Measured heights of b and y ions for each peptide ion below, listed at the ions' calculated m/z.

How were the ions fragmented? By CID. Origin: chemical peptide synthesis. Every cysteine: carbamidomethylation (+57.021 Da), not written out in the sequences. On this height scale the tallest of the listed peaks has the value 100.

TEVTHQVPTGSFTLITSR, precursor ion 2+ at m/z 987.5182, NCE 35
330.166 1 b3
363.199 3 y3
431.214 2 b4
476.283 3 y4
491.272 1 y9^2
497.254 3 b9^2
568.273 6 b5
569.280 3 b11^2
589.367 4 y5
590.322 2 y11^2
690.414 5 y6
693.338 2 b13^2
696.331 24 b6
772.415 15 y14^2
795.400 45 b7
806.422 3 b15^2
822.939 8 y15^2
837.483 5 y7
872.473 13 y16^2
892.452 7 b8
900.462 3 b17^2
924.515 23 y8
936.994 4 y17^2
981.536 3 y9
993.500 1 b9
1050.521 3 b10
1082.584 5 y10
1137.553 2 b11
1179.637 100 y11
1278.705 32 y12
1284.622 3 b12
1385.670 2 b13
1406.764 11 y13
1498.754 2 b14
1543.823 2 y14
1611.838 3 b15
1644.870 1 y15
1712.885 1 b16
1743.939 1 y16
1799.917 3 b17
1872.981 1 y17

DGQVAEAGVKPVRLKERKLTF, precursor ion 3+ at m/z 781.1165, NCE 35
267.134 1 y2
301.114 6 b3
380.218 1 y3
397.232 1 y6^2
400.183 3 b4
461.279 1 y7^2
471.220 1 b5
478.246 1 b10^2
508.313 1 y4
526.772 1 b11^2
595.872 1 y9^2
600.262 1 b6
654.357 2 b13^2
664.414 2 y5
671.299 1 b7
693.933 8 y11^2
728.321 1 b8
757.980 5 y12^2
793.457 1 y6
807.514 2 y13^2
827.389 3 b9
836.025 36 y14^2
839.468 1 b16^2
871.544 45 y15^2
917.518 1 b17^2
921.552 1 y7
936.065 46 y16^2
955.484 1 b10
971.583 100 y17^2
981.566 1 b18^2
1021.118 40 y18^2
1034.636 1 y8
1038.108 1 b19^2
1052.537 1 b11
1085.147 1 y19^2
1113.658 1 y20^2
1151.605 1 b12
1190.737 1 y9
1289.805 1 y10
1307.707 1 b13
1386.858 1 y11
1420.791 1 b14
1514.953 1 y12
1548.886 1 b15
1677.928 1 b16

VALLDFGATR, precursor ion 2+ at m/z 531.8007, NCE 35
171.113 11 b2
175.119 3 y1
276.150 8 y5^2
276.167 8 y2
284.197 34 b3
347.204 8 y3
390.206 1 y7^2
397.281 22 b4
404.225 28 y4
446.748 59 y8^2
482.267 6 y9^2
512.308 21 b5
551.294 33 y5
659.376 14 b6
666.321 100 y6
716.398 4 b7
779.405 61 y7
787.435 6 b8
888.483 3 b9
892.489 45 y8
963.526 5 y9

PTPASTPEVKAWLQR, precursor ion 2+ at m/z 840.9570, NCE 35
296.160 1 b3
303.178 1 y2
367.198 3 b4
416.262 3 y3
450.774 2 y7^2
454.230 2 b5
515.296 1 y8^2
540.290 1 b11^2
555.277 3 b6
563.822 2 y9^2
602.341 6 y4
614.346 2 y10^2
633.330 1 b12^2
652.330 1 b7
657.862 2 y11^2
673.378 10 y5
693.380 4 y12^2
741.907 100 y13^2
781.373 3 b8
792.431 12 y14^2
801.473 7 y6
880.441 2 b9
900.541 5 y7
1008.536 2 b10
1029.584 1 y8
1079.573 2 b11
1126.637 46 y9
1227.684 9 y10
1265.652 2 b12
1314.716 7 y11
1378.737 1 b13
1385.754 2 y12
1482.806 4 y13
1506.795 2 b14
1583.854 1 y14

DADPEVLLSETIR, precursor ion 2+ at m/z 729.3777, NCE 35
288.203 3 y2
302.098 6 b3
359.708 1 y6^2
389.251 8 y3
399.151 1 b4
416.250 1 y7^2
518.293 17 y4
528.194 4 b5
578.832 100 y10^2
605.325 49 y5
627.262 37 b6
636.346 19 y11^2
718.409 34 y6
740.346 21 b7
831.493 42 y7
853.430 39 b8
930.562 8 y8
940.462 13 b9
1059.604 1 y9
1069.505 4 b10
1156.657 22 y10
1170.552 3 b11
1271.684 2 y11
1283.637 3 b12

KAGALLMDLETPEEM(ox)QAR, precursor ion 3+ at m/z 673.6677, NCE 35
200.139 1 b2
246.156 2 y2
257.161 1 b3
261.129 1 y4^2
328.198 3 b4
343.207 1 b7^2
374.215 4 y3
390.171 1 y6^2
400.720 2 b8^2
438.698 100 y7^2
441.282 6 b5
457.262 5 b9^2
489.221 58 y8^2
521.250 14 y4
521.784 14 b10^2
553.743 2 y9^2
554.366 12 b6
572.308 32 b11^2
610.285 7 y10^2
620.834 6 b12^2
650.293 11 y5
667.798 14 y11^2
685.355 6 b13^2
685.407 6 b7
733.319 5 y12^2
749.877 7 b14^2
779.335 11 y6
789.861 3 y13^2
800.433 15 b8
823.394 9 b15^2
876.388 69 y7
881.921 2 y15^2
887.424 8 b16^2
910.432 2 y16^2
913.518 11 b9
922.942 15 b17^2
945.950 2 y17^2
977.436 15 y8
1042.560 24 b10
1106.478 3 y9
1143.608 35 b11
1219.562 1 y10
1240.661 1 b12
1334.589 1 y11
1369.703 1 b13
1498.746 1 b14

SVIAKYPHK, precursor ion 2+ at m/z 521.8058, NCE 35
147.113 1 y1
187.108 14 b2
250.166 1 b5^2
284.172 11 y2
300.192 17 b3
331.697 1 b6^2
336.695 3 y5^2
371.229 15 b4
372.214 21 y6^2
380.224 1 b7^2
381.224 13 y3
428.756 100 y7^2
448.753 23 b8^2
499.324 31 b5
544.288 25 y4
662.387 15 b6
672.383 24 y5
743.420 40 y6
759.440 4 b7
856.504 20 y7
896.499 23 b8

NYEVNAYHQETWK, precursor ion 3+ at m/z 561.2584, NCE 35
278.114 12 b2
282.145 1 y4^2
333.192 1 y2
346.174 1 y5^2
407.156 5 b3
414.704 1 y6^2
434.240 1 y3
496.217 3 b8^2
496.235 3 y7^2
506.225 2 b4
531.754 3 y8^2
588.775 11 y9^2
620.267 1 b5
638.309 29 y10^2
691.305 1 b6
691.341 1 y5
702.831 100 y11^2
768.331 1 b12^2
784.362 7 y12^2
828.400 1 y6
991.427 1 b8
991.463 1 y7